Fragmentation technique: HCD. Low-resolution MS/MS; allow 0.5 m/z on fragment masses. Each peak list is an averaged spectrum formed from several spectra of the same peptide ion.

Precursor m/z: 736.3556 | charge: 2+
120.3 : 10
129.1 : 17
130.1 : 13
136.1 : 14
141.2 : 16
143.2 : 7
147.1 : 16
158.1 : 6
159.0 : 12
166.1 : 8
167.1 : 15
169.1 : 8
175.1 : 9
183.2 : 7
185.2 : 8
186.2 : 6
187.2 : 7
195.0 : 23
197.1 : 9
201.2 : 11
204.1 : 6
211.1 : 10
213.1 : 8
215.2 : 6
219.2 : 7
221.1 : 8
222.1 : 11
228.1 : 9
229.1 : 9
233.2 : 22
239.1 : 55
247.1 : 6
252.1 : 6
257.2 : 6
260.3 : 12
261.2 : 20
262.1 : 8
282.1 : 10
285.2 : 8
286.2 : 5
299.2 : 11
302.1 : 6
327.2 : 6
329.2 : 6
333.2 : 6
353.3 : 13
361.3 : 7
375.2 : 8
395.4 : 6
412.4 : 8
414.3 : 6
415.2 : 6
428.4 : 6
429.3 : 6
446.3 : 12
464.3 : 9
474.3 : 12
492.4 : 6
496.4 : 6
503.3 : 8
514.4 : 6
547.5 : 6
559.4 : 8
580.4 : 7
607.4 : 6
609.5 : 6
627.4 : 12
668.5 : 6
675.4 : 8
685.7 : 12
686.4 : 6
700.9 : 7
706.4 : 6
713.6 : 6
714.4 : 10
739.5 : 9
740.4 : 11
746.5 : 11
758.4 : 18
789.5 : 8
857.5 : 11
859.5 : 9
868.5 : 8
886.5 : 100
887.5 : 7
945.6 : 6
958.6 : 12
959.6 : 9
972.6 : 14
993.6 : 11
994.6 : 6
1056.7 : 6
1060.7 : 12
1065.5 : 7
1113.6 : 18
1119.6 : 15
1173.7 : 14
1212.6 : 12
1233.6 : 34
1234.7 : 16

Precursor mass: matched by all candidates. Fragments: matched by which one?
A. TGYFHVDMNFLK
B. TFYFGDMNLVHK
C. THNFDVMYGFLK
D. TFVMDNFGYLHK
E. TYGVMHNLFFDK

THNFDVMYGFLK, option C.

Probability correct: 0.99
Identified fragments: y1 (147.1) | y2 (260.3) | y4 (464.3) | y5 (627.4) | y6 (758.4) | y7 (857.5) | y7²⁺ (429.3) | y8 (972.6) | y9 (1119.6) | y10 (1233.6) | b2 (239.1) | b3 (353.3) | b6 (714.4) | b9 (1065.5) | b10 (1212.6) | y1-H2O (129.1) | y4-H2O (446.3) | b2-H2O (221.1) | a2 (211.1) | Y immonium (136.1) | y10 isotope (1234.7)